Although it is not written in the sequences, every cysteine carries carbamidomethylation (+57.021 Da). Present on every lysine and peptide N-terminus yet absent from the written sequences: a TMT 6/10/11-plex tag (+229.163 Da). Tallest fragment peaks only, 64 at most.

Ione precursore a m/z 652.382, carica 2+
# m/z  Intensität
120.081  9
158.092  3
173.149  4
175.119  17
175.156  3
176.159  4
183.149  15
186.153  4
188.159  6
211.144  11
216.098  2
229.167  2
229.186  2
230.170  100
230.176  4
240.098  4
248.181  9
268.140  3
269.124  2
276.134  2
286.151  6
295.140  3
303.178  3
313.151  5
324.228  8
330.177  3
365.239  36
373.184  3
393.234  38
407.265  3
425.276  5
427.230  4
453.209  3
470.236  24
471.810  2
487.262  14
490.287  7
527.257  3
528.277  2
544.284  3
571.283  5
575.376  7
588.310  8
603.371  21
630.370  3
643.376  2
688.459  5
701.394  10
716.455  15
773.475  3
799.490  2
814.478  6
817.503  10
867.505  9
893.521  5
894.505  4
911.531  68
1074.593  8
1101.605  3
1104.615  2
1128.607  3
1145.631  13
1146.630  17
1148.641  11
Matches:
1. YPIITPSQR (confidence 99%)
Formula: C57[13C]4H99N14[15N]O16 | Monoisotopic mass: 1302.7499 Da | Explained intensity: 75% | Bond coverage: 7 of 8 | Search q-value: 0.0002 | Species: Rattus norvegicus | Measured neutral mass: 1302.749 Da | Stretches of unproven order: P6-S7
Interpreted peaks: {"230.170": "whole tag", "911.531": "y8", "393.234": "b1", "365.239": "a1", "470.236": "y4-NH3", "603.371": "b3", "175.119": "y1", "183.149": "internal PI-CO", "716.455": "b4", "487.262": "y4", "211.144": "internal PI", "817.503": "b5", "701.394": "y6", "588.310": "y5", "324.228": "internal PII", "490.287": "b2", "575.376": "a3", "814.478": "y7", "286.151": "y2-NH3", "425.276": "internal PIIT", "313.151": "internal PSQ", "571.283": "y5-NH3", "688.459": "a4", "893.521": "y8-H2O", "894.505": "y8-NH3", "373.184": "y3-NH3", "158.092": "y1-NH3", "295.140": "internal PSQ-H2O", "303.178": "y2", "216.098": "internal SQ", "799.490": "b5-H2O", "643.376": "precursor-H2O 2+"}

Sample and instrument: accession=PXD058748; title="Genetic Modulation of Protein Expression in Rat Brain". Taxon: Rattus norvegicus. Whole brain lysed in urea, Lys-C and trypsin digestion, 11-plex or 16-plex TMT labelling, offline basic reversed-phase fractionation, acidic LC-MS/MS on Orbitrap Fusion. The sample: material: whole brain. Digested with trypsin. Fragmentation by HCD; spectra measured on Orbitrap Fusion.